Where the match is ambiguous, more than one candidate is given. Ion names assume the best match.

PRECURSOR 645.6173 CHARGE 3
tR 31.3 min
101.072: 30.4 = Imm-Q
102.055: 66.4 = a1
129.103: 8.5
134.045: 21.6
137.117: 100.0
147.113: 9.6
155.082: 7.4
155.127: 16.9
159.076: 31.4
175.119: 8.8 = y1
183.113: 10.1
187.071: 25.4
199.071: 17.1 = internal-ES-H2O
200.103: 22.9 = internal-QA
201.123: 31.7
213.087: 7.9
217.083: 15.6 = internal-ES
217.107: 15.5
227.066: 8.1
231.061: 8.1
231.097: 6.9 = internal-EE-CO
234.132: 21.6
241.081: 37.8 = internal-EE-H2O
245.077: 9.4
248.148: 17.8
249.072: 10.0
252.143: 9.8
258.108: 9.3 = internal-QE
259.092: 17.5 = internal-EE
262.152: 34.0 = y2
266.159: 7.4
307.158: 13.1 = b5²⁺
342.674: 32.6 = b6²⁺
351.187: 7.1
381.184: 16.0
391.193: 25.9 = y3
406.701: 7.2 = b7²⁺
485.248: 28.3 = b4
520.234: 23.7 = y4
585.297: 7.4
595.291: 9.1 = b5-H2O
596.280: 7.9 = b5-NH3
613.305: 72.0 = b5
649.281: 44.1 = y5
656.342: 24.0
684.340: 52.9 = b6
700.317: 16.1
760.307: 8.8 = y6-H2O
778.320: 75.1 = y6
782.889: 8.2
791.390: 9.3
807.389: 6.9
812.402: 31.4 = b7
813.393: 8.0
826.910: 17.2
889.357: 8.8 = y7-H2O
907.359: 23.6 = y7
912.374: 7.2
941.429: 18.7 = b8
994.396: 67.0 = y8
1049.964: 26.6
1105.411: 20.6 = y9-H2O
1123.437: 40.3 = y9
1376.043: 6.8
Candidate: ERQAQAQESEEEEESR
How sure: high
Chemical formula: C74H119N25O36 | Calculated mass: 1933.8250 Da | Error: +2.6 ppm | Cleavages seen: 12 of 15 | Protein match: DnaJ homolog subfamily C member 17 (DNAJC17, Q9NVM6) | Taxon: Homo sapiens | Precursor neutral mass: 1933.830 Da

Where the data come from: Sample species: Homo sapiens. FFPE slices deparaffinised, lysed in SDS/DTT, mixed with super-SILAC standard, FASP trypsin digestion, six-fraction SAX (pH 11–3), C18 StageTips; nanoLC on 50 cm C18 column, Q Exactive data-dependent HCD (top10 batch 1, top5 batch 2). The sample: material: formalin-fixed paraffin-embedded tumor tissue; clinical group: diffuse large B-cell lymphoma; mixed: patient tumor and super-SILAC cell line standard; extract: tryptic peptides, strong anion exchange fractionation. The proteins underwent trypsin digestion. Precursors were fragmented using HCD.